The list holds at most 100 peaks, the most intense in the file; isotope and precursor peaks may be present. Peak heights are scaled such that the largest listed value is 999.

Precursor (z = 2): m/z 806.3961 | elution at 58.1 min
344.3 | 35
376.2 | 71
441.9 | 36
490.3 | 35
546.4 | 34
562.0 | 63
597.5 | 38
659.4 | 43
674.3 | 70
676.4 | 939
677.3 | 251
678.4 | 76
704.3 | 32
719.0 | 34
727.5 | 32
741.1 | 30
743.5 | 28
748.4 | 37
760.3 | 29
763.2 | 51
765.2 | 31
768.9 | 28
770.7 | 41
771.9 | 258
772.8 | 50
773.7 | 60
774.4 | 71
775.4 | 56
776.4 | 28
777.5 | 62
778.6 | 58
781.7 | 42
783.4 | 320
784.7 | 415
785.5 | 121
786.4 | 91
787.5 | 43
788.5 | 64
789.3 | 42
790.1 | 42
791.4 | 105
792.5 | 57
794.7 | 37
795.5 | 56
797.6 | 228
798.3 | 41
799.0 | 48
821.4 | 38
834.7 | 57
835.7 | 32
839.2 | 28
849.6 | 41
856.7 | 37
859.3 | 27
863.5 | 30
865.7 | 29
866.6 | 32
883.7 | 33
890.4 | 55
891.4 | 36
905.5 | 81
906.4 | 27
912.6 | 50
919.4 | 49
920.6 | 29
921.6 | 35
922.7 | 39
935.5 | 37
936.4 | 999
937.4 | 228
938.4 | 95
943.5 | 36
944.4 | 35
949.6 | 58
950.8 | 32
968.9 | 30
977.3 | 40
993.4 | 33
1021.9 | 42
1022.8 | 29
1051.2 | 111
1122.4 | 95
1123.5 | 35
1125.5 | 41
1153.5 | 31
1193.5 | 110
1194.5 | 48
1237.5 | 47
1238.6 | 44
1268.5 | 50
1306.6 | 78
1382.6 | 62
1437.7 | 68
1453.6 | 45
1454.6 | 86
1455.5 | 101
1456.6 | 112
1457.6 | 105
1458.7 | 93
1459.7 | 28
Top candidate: (+229.16)-NS(+27.99)SQFDWALMR
Estimated confidence: 80%
Close rivals: (+229.16)-NSS(+27.99)QFDWALMR, probability 10%
From protein: Leucine-rich PPR motif-containing protein, mitochondrial (Lrpprc, Q6PB66) | Taxon: Mus musculus | Neutral mass: 1610.778 Da
Ions assigned under the best match: 490.3 y4 | 676.4 y5 | 791.4 y6 | 938.4 y7 | 1153.5 y9 | 1268.5 y10 | 344.3 b1 | 546.4 b3 | 674.3 b4 | 821.4 b5 | 936.4 b6 | 1122.4 b7 | 1193.5 b8 | 1306.6 b9 | 1437.7 b10 | 919.4 b6-NH3 | 797.6 precursor-H2O²⁺ | 677.3 y5 13C | 792.5 y6 13C | 920.6 b6-NH3 13C | 937.4 b6 13C | 1123.5 b7 13C | 1194.5 b8 13C

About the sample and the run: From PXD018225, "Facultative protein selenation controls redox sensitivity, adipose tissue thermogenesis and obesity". The sample analysed here came from Mus musculus. Cleavage enzyme: trypsin. The fragmentation method was CID, and the measurements were made on LTQ Orbitrap Velos. Fragment m/z values are accurate only to about 0.5.